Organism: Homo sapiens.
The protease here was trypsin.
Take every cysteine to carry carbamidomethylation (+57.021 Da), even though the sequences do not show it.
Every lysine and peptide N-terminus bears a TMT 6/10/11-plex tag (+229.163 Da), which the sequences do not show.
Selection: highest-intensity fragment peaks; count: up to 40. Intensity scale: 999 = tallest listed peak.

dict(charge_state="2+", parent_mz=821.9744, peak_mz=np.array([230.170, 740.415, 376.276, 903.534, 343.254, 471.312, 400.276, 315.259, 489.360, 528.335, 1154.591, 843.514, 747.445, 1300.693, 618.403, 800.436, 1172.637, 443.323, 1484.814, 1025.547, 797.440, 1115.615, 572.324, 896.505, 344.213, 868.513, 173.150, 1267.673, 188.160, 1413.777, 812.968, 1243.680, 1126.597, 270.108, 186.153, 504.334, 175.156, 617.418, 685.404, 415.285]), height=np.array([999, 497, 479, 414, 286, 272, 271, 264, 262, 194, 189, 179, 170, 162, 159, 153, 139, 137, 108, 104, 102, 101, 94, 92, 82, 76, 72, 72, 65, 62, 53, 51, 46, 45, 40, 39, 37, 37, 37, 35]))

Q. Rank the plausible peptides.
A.
  LGAGPDGVEEIK (secure)

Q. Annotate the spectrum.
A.
ion	m/z
whole tag	230.170
internal-GPD	270.108
a1	315.259
b1	343.254
y1	376.276
b2	400.276
b3	471.312
y2	489.360
b4	528.335
y3	618.403
b6	740.415
y4	747.445
b7	797.440
precursor-H2O++	812.968
a8	868.513
b8	896.505
y6	903.534
b9	1025.547
y8	1115.615
a10	1126.597
b10	1154.591
y9	1172.637
y10	1243.680
b11	1267.673
y11	1300.693

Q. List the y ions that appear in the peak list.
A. y1, y2, y3, y4, y6, y8, y9, y10 and y11.

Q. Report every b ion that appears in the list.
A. b1, b2, b3, b4, b6, b7, b8, b9, b10 and b11.

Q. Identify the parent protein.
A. Ribosomal protein S6 kinase alpha-3 (RPS6KA3, P51812), residues 311 to 322.

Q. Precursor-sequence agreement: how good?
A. The computed m/z is 821.9744; the error is therefore -0.1 ppm.